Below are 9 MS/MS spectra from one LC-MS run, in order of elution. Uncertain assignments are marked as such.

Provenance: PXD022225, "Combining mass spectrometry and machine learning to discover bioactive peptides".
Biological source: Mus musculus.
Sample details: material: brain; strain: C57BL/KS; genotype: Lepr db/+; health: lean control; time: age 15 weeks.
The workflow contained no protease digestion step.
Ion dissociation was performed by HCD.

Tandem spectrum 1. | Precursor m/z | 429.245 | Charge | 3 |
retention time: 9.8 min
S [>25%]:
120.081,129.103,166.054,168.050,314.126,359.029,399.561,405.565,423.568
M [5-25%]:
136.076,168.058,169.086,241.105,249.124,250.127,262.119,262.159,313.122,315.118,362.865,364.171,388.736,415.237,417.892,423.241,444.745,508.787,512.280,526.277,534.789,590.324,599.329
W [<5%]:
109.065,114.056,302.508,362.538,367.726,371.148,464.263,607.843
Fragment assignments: 114.056 (b1); 136.076 (immonium Y); 262.159 (b4(2+)); 388.736 (b6(2+)); 423.241 (prec-H2O(3+)); 423.568 (prec-NH3(3+)); 444.745 (b7-NH3(2+)); 508.787 (y8(2+)); 526.277 (b8-NH3(2+)); 534.789 (b8(2+)); 590.324 (b9-NH3(2+))
Potential peptides:
* (ac)-ARPRPREYKA: confident
Formula: C56H92N20O15
Bond coverage: 5 of 9
Taxon: Mus musculus
Observed mass: 1284.713 Da

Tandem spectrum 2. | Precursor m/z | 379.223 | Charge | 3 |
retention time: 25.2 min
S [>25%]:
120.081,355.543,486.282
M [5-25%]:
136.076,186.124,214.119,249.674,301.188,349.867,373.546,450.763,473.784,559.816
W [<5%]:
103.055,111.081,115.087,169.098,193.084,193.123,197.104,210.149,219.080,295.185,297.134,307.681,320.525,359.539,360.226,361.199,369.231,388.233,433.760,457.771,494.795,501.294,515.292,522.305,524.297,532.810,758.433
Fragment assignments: 120.081 (immonium F); 136.076 (immonium Y); 307.681 (b5(2+)); 361.199 (b3); 373.546 (prec-NH3(3+)); 388.233 (y6(2+)); 433.760 (b7-NH3(2+)); 457.771 (y7-NH3(2+)); 486.282 (y8-NH3(2+)); 494.795 (y8(2+)); 515.292 (b8-NH3(2+)); 522.305 (y4); 758.433 (y6-NH3)
Potential peptides:
* FGRPRLRYA: fairly confident
Formula: C52H82N18O11
Bond coverage: 3 of 8
Taxon: Mus musculus
Observed mass: 1134.647 Da

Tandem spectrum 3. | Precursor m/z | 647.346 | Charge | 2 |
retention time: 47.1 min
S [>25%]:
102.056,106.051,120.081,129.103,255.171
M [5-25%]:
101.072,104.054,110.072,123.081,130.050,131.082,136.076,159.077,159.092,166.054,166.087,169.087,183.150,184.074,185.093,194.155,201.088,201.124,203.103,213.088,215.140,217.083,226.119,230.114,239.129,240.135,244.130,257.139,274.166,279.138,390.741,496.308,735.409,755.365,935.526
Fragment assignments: 102.056 (immonium E); 104.054 (immonium M); 131.082 (a2); 159.077 (b2); 215.140 (y2-CH4SO); 230.114 (b3); 279.138 (y2); 735.409 (y7); 935.526 (y9)
Potential peptides:
* SAAETVTKGGIM(ox)L: fairly confident
Formula: C54H96N14O20S
Bond coverage: 5 of 12
Observed mass: 1292.677 Da

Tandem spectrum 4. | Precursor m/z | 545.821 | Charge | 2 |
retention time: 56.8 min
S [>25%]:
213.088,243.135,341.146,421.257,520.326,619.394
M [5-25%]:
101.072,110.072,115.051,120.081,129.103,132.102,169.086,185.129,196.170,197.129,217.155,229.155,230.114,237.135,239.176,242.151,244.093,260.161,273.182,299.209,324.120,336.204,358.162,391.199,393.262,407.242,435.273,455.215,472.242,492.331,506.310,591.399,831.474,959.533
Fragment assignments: 101.072 (immonium Q); 110.072 (immonium H); 132.102 (y1); 185.129 (b2); 197.129 (internal-VP); 213.088 (internal-PD); 237.135 (internal-VH); 242.151 (y2-H2O); 243.135 (y2-NH3); 244.093 (internal-DQ); 260.161 (y2); 336.204 (internal-VHV); 341.146 (internal-PDQ); 358.162 (y3-NH3); 393.262 (a4); 407.242 (internal-AVHV); 421.257 (b4); 435.273 (internal-VHVV); 455.215 (y4-NH3); 472.242 (y4); 492.331 (a5); 520.326 (b5); 591.399 (a6); 619.394 (b6); 831.474 (b8); 959.533 (b9)
Potential peptides:
* IAVHVVPDQL: confident
Formula: C50H83N13O14
Bond coverage: 6 of 9
Taxon: Mus musculus
Observed mass: 1089.627 Da

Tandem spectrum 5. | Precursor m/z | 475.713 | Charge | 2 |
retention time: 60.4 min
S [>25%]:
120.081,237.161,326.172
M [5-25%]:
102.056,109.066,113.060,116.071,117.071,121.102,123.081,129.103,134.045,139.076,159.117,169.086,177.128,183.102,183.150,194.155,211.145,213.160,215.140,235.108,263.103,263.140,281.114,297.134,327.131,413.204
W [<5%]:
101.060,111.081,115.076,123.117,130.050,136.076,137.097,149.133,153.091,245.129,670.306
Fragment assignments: 102.056 (a1); 120.081 (immonium F); 134.045 (y1); 263.103 (y2-H2O); 281.114 (y2); 326.172 (internal-PLD); 327.131 (b4-H2O); 413.204 (internal-SPLD); 670.306 (b7)
Potential peptides:
* EGASPLDFD: fairly confident
Formula: C41H59N9O17
Bond coverage: 2 of 8
Taxon: Mus musculus
Observed mass: 949.411 Da

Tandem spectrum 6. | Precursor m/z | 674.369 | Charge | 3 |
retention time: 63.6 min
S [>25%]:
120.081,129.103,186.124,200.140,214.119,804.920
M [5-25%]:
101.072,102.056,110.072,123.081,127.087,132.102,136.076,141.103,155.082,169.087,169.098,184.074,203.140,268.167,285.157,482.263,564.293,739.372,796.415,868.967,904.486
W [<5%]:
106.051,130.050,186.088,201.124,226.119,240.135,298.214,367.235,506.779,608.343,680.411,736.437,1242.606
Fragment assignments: 102.056 (immonium E); 120.081 (immonium F); 127.087 (internal-PG-CO); 132.102 (y1); 136.076 (immonium Y); 155.082 (internal-PG); 186.088 (internal-NA); 186.124 (a2); 200.140 (internal-AK); 203.140 (y2); 214.119 (b2); 268.167 (internal-PGL); 285.157 (b3); 367.235 (internal-PGLV); 482.263 (internal-PGLVD); 506.779 (y8(2+)); 564.293 (y9(2+)); 608.343 (y5); 680.411 (b7); 736.437 (y6); 804.920 (y14(2+)); 868.967 (y15(2+)); 904.486 (y16(2+)); 1242.606 (y10)
Potential peptides:
* NVAKPGLVDDFEKKYNAL: confident
Formula: C92H145N23O28
Bond coverage: 11 of 17
Taxon: Mus musculus
Observed mass: 2020.085 Da

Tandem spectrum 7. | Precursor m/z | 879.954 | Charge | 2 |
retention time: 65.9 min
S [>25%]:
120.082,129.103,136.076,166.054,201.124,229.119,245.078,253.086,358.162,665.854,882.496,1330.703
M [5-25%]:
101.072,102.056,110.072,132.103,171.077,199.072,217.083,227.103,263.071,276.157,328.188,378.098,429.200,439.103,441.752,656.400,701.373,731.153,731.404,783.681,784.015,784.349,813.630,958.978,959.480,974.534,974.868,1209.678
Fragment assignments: 102.056 (immonium E); 132.103 (y1); 217.083 (a2); 245.078 (b2); 276.157 (y3); 358.162 (b3); 429.200 (b4); 665.854 (y14(2+)); 701.373 (y15(2+)); 1330.703 (y14)
Potential peptides:
* DELAPSGTGVSREALSGL: fairly confident
Formula: C73H123N21O29
Bond coverage: 5 of 17
Taxon: Mus musculus
Observed mass: 1757.893 Da

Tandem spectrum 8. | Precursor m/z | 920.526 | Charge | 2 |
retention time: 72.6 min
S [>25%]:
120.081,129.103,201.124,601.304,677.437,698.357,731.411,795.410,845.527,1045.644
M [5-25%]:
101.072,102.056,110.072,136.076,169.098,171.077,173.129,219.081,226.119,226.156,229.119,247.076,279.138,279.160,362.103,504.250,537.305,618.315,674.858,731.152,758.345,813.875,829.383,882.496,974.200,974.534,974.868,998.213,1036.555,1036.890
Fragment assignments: 101.072 (immonium Q); 173.129 (a2); 201.124 (b2); 226.119 (internal-GPA); 279.138 (y2); 504.250 (y4); 537.305 (y5-CH4SO); 601.304 (y5); 698.357 (y6); 731.411 (b8-NH3); 795.410 (y7); 1045.644 (b11)
Potential peptides:
* SLPAPKGPALLPPPPQM(ox)L: fairly confident
Formula: C86H142N20O22S
Bond coverage: 6 of 17
Taxon: Mus musculus
Observed mass: 1839.037 Da

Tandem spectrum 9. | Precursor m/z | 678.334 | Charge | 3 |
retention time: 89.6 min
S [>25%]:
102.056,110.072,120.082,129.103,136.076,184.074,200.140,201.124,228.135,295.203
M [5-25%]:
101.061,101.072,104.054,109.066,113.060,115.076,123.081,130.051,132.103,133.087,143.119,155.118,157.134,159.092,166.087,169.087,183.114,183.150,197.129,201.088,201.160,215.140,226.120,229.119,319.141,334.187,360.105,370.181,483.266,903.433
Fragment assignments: 102.056 (immonium E); 104.054 (immonium M); 120.082 (immonium F); 166.087 (y1); 183.114 (y3(2+)); 200.140 (a2); 228.135 (b2); 360.105 (internal-EDD); 903.433 (y15(2+))
Potential peptides:
* NLEDDIVFNTFRM(ox)GKAF: tentative
Observed mass: 2031.980 Da